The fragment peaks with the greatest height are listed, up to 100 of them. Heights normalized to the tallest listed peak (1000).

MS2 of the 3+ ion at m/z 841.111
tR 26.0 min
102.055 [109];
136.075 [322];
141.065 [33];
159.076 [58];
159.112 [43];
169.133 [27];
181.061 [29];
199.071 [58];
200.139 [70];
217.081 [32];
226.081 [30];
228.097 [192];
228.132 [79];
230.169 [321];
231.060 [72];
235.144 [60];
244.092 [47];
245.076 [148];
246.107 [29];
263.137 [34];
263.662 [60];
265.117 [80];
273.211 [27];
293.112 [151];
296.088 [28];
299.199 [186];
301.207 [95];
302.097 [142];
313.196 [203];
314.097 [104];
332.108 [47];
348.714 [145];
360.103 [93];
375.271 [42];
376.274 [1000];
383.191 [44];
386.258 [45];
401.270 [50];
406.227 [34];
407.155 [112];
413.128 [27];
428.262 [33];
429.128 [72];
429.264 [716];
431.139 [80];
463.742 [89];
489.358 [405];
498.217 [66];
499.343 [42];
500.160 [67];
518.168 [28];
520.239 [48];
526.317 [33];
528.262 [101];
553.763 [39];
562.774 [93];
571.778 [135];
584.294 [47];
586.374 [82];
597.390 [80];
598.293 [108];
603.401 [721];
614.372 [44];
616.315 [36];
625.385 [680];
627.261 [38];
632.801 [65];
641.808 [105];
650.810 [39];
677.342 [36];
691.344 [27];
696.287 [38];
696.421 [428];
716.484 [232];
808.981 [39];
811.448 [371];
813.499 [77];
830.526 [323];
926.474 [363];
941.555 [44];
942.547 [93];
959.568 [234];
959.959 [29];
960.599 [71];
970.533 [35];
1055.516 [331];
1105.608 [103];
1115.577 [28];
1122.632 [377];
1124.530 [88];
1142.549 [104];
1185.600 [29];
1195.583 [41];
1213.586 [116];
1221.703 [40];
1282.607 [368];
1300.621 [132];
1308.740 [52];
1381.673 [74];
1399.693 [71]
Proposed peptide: (+229.16)-AQPVADDESASVYENLNIK(+229.16) 99%
Mods: a TMT 6/10/11-plex tag on the N-terminus and a TMT 6/10/11-plex tag on K19; Formula: C104[13C]8H179N25[15N]2O38; Calculated monoisotopic mass: 2520.3113 Da; Intensity explained: 82%; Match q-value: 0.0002; From protein: Tyrosine-protein phosphatase non-receptor type (LOC419429, A0A8V0ZLS3); Position in protein: 564-582; Organism: Gallus gallus; Residues whose order the peaks leave open: none
Peaks accounted for:
376.274 y1
603.401 y3
429.264 b2
625.385 b4
696.421 b5
489.358 y2
1122.632 y7
811.448 b6
1282.607 b11-H2O
926.474 b7
1055.516 b8
830.526 y5
136.075 Imm-Y
230.169 whole tag
959.568 y6
716.484 y4
228.097 int. SAS-H2O
293.112 int. YE
245.076 int. DE
302.097 int. ADD
1300.621 b11
1213.586 b10
407.155 int. YEN
102.055 Imm-E
1142.549 b9
314.097 int. DES-H2O
1105.608 y7-NH3
301.207 b1
360.103 int. DDE
942.547 y6-NH3
1124.530 b9-H2O
586.374 y3-NH3
431.139 int. ADDE
265.117 int. YE-CO
597.390 a4
228.132 int. NL
813.499 y5-NH3
1381.673 b12-H2O
231.060 int. DD
1399.693 b12
200.139 int. NL-CO
498.217 int. PVADD
235.144 int. VY-CO
199.071 int. ES-H2O
159.076 int. SA
1308.740 y9
401.270 a2
520.239 int. YENL
244.092 int. EN
332.108 int. DES
941.555 y6-H2O
383.191 int. PVAD
1195.583 b10-H2O
1221.703 y8
627.261 int. PVADDE
263.137 int. VY
141.065 int. SA-H2O
526.317 b3
217.081 int. ES
226.081 int. EN-H2O
246.107 int. SAS
273.211 a1

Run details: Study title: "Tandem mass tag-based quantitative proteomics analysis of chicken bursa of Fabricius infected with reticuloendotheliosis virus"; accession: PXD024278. Species: Gallus gallus. The study examines how reticuloendotheliosis virus infection changes the proteome of the chicken bursa of Fabricius over time. Uninfected control chickens were compared with chickens 7, 14, 21 and 28 days after intraperitoneal infection, three chickens per group, using TMT labelling with all groups pooled in each multiplexed set. Sample details: strain: specific-pathogen-free chicken; material: bursa of Fabricius; fraction: 5. Protein digestion was performed with trypsin. Run on Q Exactive Plus, fragmented with HCD.